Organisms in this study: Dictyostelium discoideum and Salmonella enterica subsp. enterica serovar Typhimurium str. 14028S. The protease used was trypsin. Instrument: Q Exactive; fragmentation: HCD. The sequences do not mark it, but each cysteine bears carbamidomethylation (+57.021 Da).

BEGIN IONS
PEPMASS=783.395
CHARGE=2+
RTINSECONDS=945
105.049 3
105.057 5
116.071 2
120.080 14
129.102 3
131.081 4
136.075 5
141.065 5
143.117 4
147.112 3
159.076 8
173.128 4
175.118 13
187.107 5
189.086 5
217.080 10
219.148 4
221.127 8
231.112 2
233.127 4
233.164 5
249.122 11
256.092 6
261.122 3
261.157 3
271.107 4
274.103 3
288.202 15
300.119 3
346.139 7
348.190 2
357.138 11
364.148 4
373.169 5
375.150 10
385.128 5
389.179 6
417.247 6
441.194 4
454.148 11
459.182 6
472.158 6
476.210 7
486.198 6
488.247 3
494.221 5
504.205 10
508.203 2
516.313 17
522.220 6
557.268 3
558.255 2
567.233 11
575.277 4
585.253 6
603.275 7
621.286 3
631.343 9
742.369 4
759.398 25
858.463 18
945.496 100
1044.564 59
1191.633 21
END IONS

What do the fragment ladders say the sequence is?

Since the precursor at m/z 783.395 has charge 2+, its neutral mass is 1564.775 Da.

y series from the C-terminal end, starting value H2O + H+ (19.018):
y1 175.118: +156.100 = R
y2 288.202: +113.084 = L/I
y3 417.247: +129.045 = E
y4 516.313: +99.066 = V
y5 631.343: +115.030 = D
y6 759.398: +128.055 = Q
y7 858.463: +99.065 = V
y8 945.496: +87.033 = S
y9 1044.564: +99.068 = V
y10 1191.633: +147.069 = F
From: last y ion; to: whole peptide (MH+); difference: 374.15 = a stretch of undetermined residues

The b series goes from the N-terminus, and its starting value is a proton (1.007):
b2 159.076: +158.069 = a gap (could be A + S, or G + T, in either order)
b3 274.103: +115.027 = D
b4 375.150: +101.047 = T
b5 522.220: +147.070 = F
b6 621.286: +99.066 = V

Combined: [158.069]DTFVSVQDVELR. These steps give only the mass of each gap. Mass does not tell L from I, so L stands for either.

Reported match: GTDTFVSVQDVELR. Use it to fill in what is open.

158.069 = GT (calculated 158.069)
Peptide mass: 1564.773 Da (calculated).

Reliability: 99%
Identified fragments: {"y8": 945.50, "y9": 1044.56, "y6": 759.40, "y10": 1191.63, "y7": 858.46, "y4": 516.31, "y2": 288.20, "imm(F)": 120.08, "y1": 175.12, "b4-H2O": 357.14, "internal-TF": 249.12, "b5-H2O": 504.21, "b4": 375.15, "internal-TD": 217.08, "y5": 631.34, "b2": 159.08, "internal-TF-CO": 221.13, "internal-DTF-H2O": 346.14, "b6-H2O": 603.28, "b3-H2O": 256.09, "b5": 522.22, "y3": 417.25, "b2-H2O": 141.07, "a5": 494.22, "internal-TD-CO": 189.09, "internal-VS": 187.11, "a2": 131.08, "y6-NH3": 742.37, "internal-DTF": 364.15, "b3": 274.10, "b6": 621.29, "internal-TFV": 348.19, "internal-TF-H2O": 231.11}